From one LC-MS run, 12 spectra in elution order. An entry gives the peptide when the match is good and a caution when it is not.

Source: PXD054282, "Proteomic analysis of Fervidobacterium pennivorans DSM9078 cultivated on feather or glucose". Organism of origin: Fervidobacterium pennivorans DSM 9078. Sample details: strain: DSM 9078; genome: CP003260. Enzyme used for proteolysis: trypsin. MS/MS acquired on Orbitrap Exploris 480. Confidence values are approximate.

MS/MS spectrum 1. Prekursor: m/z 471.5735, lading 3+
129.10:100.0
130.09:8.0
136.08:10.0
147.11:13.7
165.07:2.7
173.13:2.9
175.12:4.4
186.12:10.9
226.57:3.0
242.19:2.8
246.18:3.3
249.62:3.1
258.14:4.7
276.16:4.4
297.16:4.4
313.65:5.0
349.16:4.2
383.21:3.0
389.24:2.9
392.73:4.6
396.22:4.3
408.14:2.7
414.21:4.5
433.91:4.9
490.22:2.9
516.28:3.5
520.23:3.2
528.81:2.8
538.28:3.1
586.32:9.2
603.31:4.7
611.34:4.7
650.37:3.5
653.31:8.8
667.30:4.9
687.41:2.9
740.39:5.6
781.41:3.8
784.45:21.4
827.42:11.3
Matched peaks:
175.12 → y1
249.62 → b4++
313.65 → b6++
349.16 → b7++
414.21 → y8-NH3++
490.22 → y4
603.31 → y5
827.42 → y8-NH3
Peptide candidates:
1. RM[+15.9949]GHAGAIIEGER (prob. 0.90)
Modifications: oxidation on M2; Measured neutral mass: 1411.699 Da

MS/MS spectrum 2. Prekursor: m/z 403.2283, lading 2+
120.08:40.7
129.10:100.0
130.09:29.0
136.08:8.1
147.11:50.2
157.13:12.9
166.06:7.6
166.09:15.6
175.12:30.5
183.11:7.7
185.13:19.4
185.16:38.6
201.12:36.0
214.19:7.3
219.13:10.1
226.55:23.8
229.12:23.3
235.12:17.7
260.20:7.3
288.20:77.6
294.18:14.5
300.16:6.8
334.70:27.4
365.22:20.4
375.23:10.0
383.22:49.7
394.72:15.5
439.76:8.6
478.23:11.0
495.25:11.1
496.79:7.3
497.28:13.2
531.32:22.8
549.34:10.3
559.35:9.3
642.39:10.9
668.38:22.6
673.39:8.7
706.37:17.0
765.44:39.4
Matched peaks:
129.10 → y1-H2O
130.09 → y1-NH3
147.11 → y1
183.11 → b2-CH4SO
260.20 → y2
394.72 → parent-NH3++
559.35 → y5
706.37 → y6
Peptide candidates:
1. VM[+15.9949]DLALK (prob. 0.90)
Modifications: oxidation on M2; Measured neutral mass: 804.442 Da

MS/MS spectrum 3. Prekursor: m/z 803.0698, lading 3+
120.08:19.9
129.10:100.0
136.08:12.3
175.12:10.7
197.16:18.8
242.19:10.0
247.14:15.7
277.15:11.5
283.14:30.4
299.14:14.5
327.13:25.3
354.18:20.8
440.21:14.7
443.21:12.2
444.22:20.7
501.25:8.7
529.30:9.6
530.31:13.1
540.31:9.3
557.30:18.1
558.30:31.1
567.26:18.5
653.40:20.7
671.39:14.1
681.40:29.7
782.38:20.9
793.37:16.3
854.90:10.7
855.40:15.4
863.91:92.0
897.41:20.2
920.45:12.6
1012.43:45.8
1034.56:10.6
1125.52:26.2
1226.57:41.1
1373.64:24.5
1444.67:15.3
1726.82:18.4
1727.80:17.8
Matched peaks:
120.08 → imm(F)
136.08 → imm(Y)
175.12 → y1
242.19 → b2
277.15 → int. IY
283.14 → int. PGQ
299.14 → int. YY-CO
327.13 → int. YY
354.18 → int. PGQA
440.21 → int. IYY
501.25 → int. PGQAF
567.26 → y5
653.40 → a5
681.40 → b5
782.38 → y7
854.90 → y16-H2O++
855.40 → y16-NH3++
863.91 → y16++
897.41 → y8
920.45 → y17++
1012.43 → y9
1034.56 → b9
1125.52 → y10
1226.57 → y11
1373.64 → y12
1444.67 → y13
1726.82 → y16
Peptide candidates:
1. KIYYIPGQAFTIDDSKSSSMR (prob. 0.99)
Modifications: none; Measured neutral mass: 2406.188 Da

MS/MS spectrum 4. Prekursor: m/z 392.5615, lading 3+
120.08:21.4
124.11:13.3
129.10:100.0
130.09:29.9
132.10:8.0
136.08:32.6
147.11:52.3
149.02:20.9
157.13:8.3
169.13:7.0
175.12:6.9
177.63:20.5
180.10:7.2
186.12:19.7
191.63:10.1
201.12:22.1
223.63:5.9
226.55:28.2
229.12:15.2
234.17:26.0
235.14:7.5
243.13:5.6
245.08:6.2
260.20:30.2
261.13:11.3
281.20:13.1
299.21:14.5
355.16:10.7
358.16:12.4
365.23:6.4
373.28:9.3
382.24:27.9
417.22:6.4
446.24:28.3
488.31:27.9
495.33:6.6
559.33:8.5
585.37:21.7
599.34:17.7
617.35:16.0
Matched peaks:
129.10 → y1-H2O
130.09 → y1-NH3
147.11 → y1
186.12 → b2
223.63 → b4++
260.20 → y2
281.20 → b3-H2O
299.21 → b3
358.16 → int. LED
373.28 → y3
382.24 → b4-CH4SO
446.24 → b4
488.31 → y4
495.33 → b5-CH4SO
559.33 → b5
599.34 → y5-H2O
617.35 → y5
Peptide candidates:
1. GKIM[+15.9949]LEDLLK (prob. 0.99)
Modifications: oxidation on M4; Measured neutral mass: 1174.663 Da

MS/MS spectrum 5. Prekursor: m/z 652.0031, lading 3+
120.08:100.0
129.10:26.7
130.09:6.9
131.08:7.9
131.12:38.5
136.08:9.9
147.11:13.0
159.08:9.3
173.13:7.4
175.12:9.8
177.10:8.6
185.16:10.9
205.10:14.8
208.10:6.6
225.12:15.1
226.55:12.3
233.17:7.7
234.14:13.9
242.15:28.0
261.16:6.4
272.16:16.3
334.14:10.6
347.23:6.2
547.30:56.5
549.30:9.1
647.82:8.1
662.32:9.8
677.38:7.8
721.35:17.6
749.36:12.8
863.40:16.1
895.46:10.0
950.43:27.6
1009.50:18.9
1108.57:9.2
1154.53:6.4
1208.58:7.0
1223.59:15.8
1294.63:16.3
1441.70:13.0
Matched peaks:
120.08 → imm(F)
129.10 → y1-H2O
130.09 → y1-NH3
131.08 → int. SA-CO
147.11 → y1
159.08 → int. SA
225.12 → b2-NH3
233.17 → int. IF-CO
234.14 → y2
242.15 → b2
261.16 → int. IF
272.16 → int. SAI
334.14 → int. FAD
347.23 → y3
647.82 → y12++
677.38 → y6
721.35 → y13++
895.46 → y8
1009.50 → y9
1108.57 → y10
1223.59 → y11
1294.63 → y12
1441.70 → y13
Peptide candidates:
1. LQSAIFADVNSMKSDISK (prob. 0.99)
Modifications: none; Measured neutral mass: 1952.987 Da
Another precursor seems to contribute: FGFSNSDPFAGR, charge 2, m/z 651.30; its peaks: y1 175.12, b2 205.10, y5 547.30, y6 662.32, y7 749.36, y8 863.40, y9 950.43, y11 1154.53

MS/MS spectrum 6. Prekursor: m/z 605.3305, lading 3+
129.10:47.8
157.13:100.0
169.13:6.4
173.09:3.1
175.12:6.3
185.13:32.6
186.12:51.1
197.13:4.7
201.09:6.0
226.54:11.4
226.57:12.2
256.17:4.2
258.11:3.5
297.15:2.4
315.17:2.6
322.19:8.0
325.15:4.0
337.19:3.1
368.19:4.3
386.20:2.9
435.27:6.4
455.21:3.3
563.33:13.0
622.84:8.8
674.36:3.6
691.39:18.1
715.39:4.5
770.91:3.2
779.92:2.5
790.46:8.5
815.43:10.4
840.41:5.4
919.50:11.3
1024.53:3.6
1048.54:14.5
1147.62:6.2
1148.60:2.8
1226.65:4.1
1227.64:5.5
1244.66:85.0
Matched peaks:
157.13 → a2
169.13 → int. PV-CO
173.09 → int. AE-CO
175.12 → y1
185.13 → b2
186.12 → int. GK
197.13 → int. PV
201.09 → int. AE
256.17 → b3
258.11 → int. AEG
297.15 → int. EGK-H2O
315.17 → int. EGK
322.19 → y2
386.20 → int. AEGK
435.27 → y3
455.21 → int. PVEE
563.33 → y4
622.84 → y10++
674.36 → y5-NH3
691.39 → y5
715.39 → y12++
770.91 → y13-H2O++
779.92 → y13++
790.46 → y6
815.43 → y14++
919.50 → y7
1024.53 → b10
1048.54 → y8
1147.62 → y9
1226.65 → y10-H2O
1227.64 → y10-NH3
1244.66 → y10
Peptide candidates:
1. AIAEGKPVEEVQQLFR (prob. 0.50)
2. ALAEGKPVEEVQQLFR (prob. 0.50)
Leucine and isoleucine cannot be told apart here.
Measured neutral mass: 1812.970 Da

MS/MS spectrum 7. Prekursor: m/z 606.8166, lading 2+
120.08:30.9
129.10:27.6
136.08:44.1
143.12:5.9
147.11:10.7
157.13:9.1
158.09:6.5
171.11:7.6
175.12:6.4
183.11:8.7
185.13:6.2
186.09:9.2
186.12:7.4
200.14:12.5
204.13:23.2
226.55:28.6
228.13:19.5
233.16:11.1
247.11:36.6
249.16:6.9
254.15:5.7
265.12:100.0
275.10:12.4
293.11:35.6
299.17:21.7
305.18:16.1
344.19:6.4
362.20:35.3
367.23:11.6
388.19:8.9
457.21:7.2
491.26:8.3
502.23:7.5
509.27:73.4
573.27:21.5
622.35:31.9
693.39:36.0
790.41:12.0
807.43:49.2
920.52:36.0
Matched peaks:
120.08 → imm(F)
129.10 → y1-H2O
136.08 → imm(Y)
147.11 → y1
157.13 → int. AI-CO
158.09 → int. NA-CO
185.13 → int. AI
186.09 → int. NA
186.12 → y2-H2O
200.14 → int. LN-CO
204.13 → y2
228.13 → int. LN
265.12 → a2
275.10 → b2-H2O
293.11 → b2
299.17 → int. LNA
305.18 → y3
344.19 → y4-H2O
362.20 → y4
388.19 → b3-H2O
491.26 → y5-H2O
502.23 → b4-H2O
509.27 → y5
573.27 → b5-H2O
622.35 → y6
693.39 → y7
790.41 → y8-NH3
807.43 → y8
920.52 → y9
Peptide candidates:
1. EYLNAIFGTGK (prob. 0.99)
Modifications: none; Measured neutral mass: 1211.619 Da

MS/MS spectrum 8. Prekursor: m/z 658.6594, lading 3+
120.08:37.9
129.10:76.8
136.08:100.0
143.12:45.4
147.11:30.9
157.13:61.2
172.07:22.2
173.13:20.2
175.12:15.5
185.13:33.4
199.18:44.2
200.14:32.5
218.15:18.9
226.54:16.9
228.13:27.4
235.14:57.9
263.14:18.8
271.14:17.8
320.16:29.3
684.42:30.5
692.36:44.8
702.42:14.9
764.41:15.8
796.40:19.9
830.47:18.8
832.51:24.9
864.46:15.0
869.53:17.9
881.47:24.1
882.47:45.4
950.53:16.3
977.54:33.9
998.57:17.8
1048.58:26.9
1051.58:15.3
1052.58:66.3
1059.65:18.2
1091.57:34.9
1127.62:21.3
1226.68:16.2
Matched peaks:
120.08 → imm(F)
129.10 → y1-H2O
136.08 → imm(Y)
147.11 → y1
950.53 → y8
Peptide candidates:
1. EGTM[+15.9949]QAYNILEKFTQGK (prob. 0.60)
Measured neutral mass: 1972.956 Da
Another precursor seems to contribute: ALSISMM[+15.9949]VEEGKPIIWR, charge 3, m/z 659.35; its peaks: y1 175.12, b2 185.13, y5 684.42, y7 869.53, y8 998.57, y9 1127.62, y10 1226.68

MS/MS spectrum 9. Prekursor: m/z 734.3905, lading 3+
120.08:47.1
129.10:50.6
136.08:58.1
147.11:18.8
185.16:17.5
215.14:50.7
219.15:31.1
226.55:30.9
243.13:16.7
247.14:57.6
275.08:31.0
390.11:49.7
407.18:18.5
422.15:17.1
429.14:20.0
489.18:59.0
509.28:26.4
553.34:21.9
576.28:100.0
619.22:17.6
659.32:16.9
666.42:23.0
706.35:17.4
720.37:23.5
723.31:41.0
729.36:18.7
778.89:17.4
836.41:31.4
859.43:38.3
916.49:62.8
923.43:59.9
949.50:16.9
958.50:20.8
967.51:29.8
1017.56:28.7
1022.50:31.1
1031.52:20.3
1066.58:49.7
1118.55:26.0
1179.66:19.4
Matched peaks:
129.10 → y1-H2O
147.11 → y1
215.14 → a2
243.13 → b2
553.34 → int. PKDIV
576.28 → y5
659.32 → y6-CH4SO
666.42 → int. PKDIVL
723.31 → y6
836.41 → y7
859.43 → y8-CH4SO
923.43 → y8
949.50 → b9-H2O
958.50 → y9-CH4SO
967.51 → b9
1022.50 → y9
1066.58 → b10
1118.55 → y10-NH3
1179.66 → b11
Peptide candidates:
1. EIGVDPKDIVLVSIM[+15.9949]PC[+57.0215]TAK (prob. 0.90)
Modifications: oxidation on M15 and carbamidomethylation on C17; Measured neutral mass: 2200.150 Da

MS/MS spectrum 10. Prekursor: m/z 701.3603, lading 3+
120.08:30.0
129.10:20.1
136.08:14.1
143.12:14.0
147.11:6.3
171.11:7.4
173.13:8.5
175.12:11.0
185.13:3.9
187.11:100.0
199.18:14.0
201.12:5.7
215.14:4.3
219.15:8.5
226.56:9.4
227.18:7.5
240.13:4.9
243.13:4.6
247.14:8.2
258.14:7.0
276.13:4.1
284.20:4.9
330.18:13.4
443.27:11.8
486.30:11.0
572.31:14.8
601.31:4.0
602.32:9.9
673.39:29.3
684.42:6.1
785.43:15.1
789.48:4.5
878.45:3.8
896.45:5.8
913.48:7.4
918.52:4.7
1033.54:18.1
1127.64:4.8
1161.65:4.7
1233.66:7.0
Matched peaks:
120.08 → imm(F)
143.12 → a2
171.11 → b2
175.12 → y1
240.13 → int. LSG-H2O
258.14 → int. LSG
284.20 → b3
486.30 → y4
785.43 → y7
913.48 → y8
Peptide candidates:
1. LGILSGMPDGTFQGNQPLTR (prob. 0.90)
Modifications: none; Measured neutral mass: 2101.059 Da

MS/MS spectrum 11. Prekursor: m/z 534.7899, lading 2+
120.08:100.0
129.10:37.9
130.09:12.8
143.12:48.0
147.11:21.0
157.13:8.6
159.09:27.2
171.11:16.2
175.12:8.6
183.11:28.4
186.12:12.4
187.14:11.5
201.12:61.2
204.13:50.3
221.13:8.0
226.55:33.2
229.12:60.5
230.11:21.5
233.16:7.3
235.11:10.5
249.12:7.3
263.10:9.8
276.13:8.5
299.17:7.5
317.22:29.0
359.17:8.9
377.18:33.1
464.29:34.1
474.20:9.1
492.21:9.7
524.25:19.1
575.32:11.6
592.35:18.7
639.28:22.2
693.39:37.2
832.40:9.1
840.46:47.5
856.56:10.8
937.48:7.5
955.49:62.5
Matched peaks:
120.08 → imm(F)
129.10 → y1-H2O
130.09 → y1-NH3
143.12 → int. IG-CO
147.11 → y1
171.11 → int. IG
186.12 → y2-H2O
201.12 → a2
204.13 → y2
221.13 → int. FT-CO
229.12 → b2
230.11 → int. TQ
235.11 → int. DF-CO
249.12 → int. FT
263.10 → int. DF
276.13 → int. QF
317.22 → y3
359.17 → int. FTQ-H2O
377.18 → int. FTQ
464.29 → y4
492.21 → int. DFTQ
524.25 → int. FTQF
575.32 → y5-NH3
592.35 → y5
693.39 → y6
840.46 → y7
937.48 → y8-H2O
955.49 → y8
Peptide candidates:
1. IDFTQFIGK (prob. 0.99)
Modifications: none; Measured neutral mass: 1067.565 Da

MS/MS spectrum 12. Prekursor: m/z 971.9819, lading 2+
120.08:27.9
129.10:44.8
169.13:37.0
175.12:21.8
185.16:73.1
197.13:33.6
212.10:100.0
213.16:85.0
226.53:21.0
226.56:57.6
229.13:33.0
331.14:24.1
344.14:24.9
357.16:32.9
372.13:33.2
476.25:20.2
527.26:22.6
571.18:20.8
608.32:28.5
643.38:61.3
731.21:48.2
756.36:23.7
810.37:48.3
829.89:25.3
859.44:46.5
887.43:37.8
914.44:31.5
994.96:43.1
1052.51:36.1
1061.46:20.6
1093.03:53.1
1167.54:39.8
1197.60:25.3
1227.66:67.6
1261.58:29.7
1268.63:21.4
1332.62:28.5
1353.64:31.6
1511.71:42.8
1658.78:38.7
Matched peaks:
120.08 → imm(F)
129.10 → y1-H2O
185.16 → a2
213.16 → b2
476.25 → y5
756.36 → y15-NH3++
914.44 → y9
1061.46 → y10
1261.58 → y12
1268.63 → y13-CH4SO
1332.62 → y13
1511.71 → y15-NH3
Peptide candidates:
1. VLSDPVASLM[+15.9949]GYAFGGTNK (prob. 0.90)
Modifications: oxidation on M10; Measured neutral mass: 1941.949 Da